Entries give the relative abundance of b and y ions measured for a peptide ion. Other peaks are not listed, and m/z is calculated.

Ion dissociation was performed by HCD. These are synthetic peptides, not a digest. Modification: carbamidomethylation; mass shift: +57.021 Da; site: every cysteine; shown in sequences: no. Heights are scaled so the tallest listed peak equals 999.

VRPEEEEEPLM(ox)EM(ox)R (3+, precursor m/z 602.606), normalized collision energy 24
175.119 ... 10 "y1"
256.177 ... 110 "b2"
299.620 ... 20 "y4 2+"
322.154 ... 30 "y2"
356.162 ... 10 "y5 2+"
370.682 ... 50 "b6 2+"
404.688 ... 999 "y6 2+"
435.204 ... 120 "b7 2+"
451.197 ... 70 "y3"
469.210 ... 40 "y7 2+"
482.272 ... 20 "b4"
499.725 ... 210 "b8 2+"
548.251 ... 70 "b9 2+"
598.232 ... 150 "y4"
604.793 ... 10 "b10 2+"
611.315 ... 80 "b5"
678.311 ... 20 "b11 2+"
711.316 ... 60 "y5"
740.357 ... 150 "b6"
775.821 ... 20 "y12 2+"
808.369 ... 490 "y6"
869.400 ... 250 "b7"
937.412 ... 40 "y7"
998.443 ... 400 "b8"

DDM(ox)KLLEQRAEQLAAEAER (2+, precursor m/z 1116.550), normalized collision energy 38
175.119 ... 999 "y1"
231.061 ... 71 "b2"
304.162 ... 71 "y2"
375.199 ... 535 "y3"
378.097 ... 71 "b3"
504.241 ... 71 "y4"
575.278 ... 107 "y5"
619.276 ... 36 "b5"
622.323 ... 36 "y11 2+"
646.315 ... 178 "y6"
686.352 ... 606 "y12 2+"
750.874 ... 107 "y13 2+"
759.400 ... 143 "y7"
807.416 ... 107 "y14 2+"
863.958 ... 143 "y15 2+"
887.458 ... 214 "y8"
928.005 ... 214 "y16 2+"
1001.523 ... 71 "y17 2+"
1016.501 ... 143 "y9"
1087.538 ... 321 "y10"

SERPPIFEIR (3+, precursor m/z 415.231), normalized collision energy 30
175.119 ... 170 "y1"
187.095 ... 30 "b3 2+"
217.082 ... 70 "b2"
235.622 ... 140 "b4 2+"
282.661 ... 50 "y4 2+"
284.148 ... 190 "b5 2+"
288.203 ... 480 "y2"
340.690 ... 10 "b6 2+"
373.183 ... 230 "b3"
417.246 ... 300 "y3"
470.236 ... 559 "b4"
514.306 ... 150 "y8 2+"
564.314 ... 999 "y4"
578.827 ... 80 "y9 2+"
677.398 ... 70 "y5"
680.373 ... 200 "b6"
774.451 ... 20 "y6"
827.441 ... 10 "b7"
871.504 ... 30 "y7"

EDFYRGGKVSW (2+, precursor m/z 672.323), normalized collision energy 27
205.097 ... 480 "y1"
245.077 ... 110 "b2"
292.129 ... 999 "y2"
391.198 ... 70 "y3"
392.145 ... 60 "b3"
477.227 ... 100 "b8 2+"
526.762 ... 450 "b9 2+"
550.288 ... 519 "y9 2+"
570.278 ... 709 "b10 2+"
607.801 ... 170 "y10 2+"
711.310 ... 130 "b5"
825.353 ... 110 "b7"
952.500 ... 110 "y8"
953.448 ... 509 "b8"
1052.516 ... 759 "b9"
1099.568 ... 50 "y9"
1139.548 ... 160 "b10"

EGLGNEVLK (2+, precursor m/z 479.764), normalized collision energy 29
147.113 ... 320 "y1"
187.071 ... 110 "b2"
260.197 ... 250 "y2"
359.265 ... 90 "y3"
386.732 ... 130 "y7 2+"
488.308 ... 150 "y4"
602.351 ... 210 "y5"
659.372 ... 999 "y6"
772.456 ... 120 "y7"
829.478 ... 80 "y8"

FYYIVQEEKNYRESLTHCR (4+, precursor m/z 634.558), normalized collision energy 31
175.119 ... 80 "y1"
287.132 ... 20 "y4 2+"
311.139 ... 340 "b2"
335.150 ... 10 "y2"
472.209 ... 40 "y3"
474.202 ... 80 "b3"
529.762 ... 10 "y8 2+"
573.256 ... 20 "y4"
574.606 ... 20 "y13 3+"
611.293 ... 190 "y9 2+"
617.297 ... 180 "b14 3+"
650.315 ... 699 "y15 3+"
668.315 ... 100 "y10 2+"
686.355 ... 20 "b5"
688.009 ... 390 "y16 3+"
688.674 ... 180 "b16 3+"
732.362 ... 130 "y11 2+"
734.360 ... 30 "b17 3+"
742.364 ... 999 "y17 3+"
796.718 ... 180 "y18 3+"
796.884 ... 200 "y12 2+"
861.405 ... 400 "y13 2+"
902.415 ... 20 "y7"
925.441 ... 500 "b14 2+"
974.968 ... 629 "y15 2+"
1031.510 ... 100 "y16 2+"
1032.507 ... 50 "b16 2+"
1113.042 ... 10 "y17 2+"